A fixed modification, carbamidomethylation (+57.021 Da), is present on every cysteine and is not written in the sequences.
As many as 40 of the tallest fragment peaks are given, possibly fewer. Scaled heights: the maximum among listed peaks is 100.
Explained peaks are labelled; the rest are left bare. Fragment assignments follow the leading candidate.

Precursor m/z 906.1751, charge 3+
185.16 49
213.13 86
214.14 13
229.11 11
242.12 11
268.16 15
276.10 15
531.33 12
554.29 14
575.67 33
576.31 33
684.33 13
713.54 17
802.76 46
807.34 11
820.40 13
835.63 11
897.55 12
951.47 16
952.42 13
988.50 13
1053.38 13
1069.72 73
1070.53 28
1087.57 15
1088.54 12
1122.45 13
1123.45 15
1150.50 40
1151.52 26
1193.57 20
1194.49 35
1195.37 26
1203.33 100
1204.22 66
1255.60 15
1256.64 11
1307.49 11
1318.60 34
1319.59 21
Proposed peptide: unassigned

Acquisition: The sample analysed here came from Homo sapiens. Instrument = Orbitrap Fusion. Fragment tolerance: 0.5 m/z.